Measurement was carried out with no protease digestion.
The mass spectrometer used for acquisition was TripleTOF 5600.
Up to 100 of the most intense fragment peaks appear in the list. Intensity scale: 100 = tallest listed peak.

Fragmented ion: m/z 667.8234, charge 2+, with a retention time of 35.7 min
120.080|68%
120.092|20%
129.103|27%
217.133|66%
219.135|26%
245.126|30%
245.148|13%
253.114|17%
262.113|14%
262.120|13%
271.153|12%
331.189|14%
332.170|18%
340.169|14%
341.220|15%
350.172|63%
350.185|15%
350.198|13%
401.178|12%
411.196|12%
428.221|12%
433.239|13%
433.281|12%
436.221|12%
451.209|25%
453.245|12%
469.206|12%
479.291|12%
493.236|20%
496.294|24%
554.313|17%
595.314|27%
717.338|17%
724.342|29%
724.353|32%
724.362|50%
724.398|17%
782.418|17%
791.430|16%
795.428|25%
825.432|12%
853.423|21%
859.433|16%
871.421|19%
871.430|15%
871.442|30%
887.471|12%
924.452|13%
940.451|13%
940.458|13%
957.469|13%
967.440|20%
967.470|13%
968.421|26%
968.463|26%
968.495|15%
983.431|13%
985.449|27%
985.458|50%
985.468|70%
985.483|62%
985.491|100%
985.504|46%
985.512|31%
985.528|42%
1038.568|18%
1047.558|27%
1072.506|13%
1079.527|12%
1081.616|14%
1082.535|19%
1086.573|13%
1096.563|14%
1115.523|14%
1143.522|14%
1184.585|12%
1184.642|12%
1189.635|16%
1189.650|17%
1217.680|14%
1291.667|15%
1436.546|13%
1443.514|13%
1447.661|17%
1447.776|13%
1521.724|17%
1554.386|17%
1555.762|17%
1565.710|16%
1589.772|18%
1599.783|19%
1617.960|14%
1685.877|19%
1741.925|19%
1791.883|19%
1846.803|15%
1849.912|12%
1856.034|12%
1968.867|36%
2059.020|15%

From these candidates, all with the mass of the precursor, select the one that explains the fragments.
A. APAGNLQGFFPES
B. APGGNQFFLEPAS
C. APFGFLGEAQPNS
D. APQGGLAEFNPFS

Option D.

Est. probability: 0.99
Annotated peaks:
mz,ion
253.114,y2
350.172,y3
924.452,y8
411.196,b5
595.314,b7
724.362,b8
871.430,b9
985.468,b10
1082.535,b11
332.170,y3-18
853.423,b9-18
967.470,b10-18
968.463,b10-17
957.469,a10
120.080,immonium F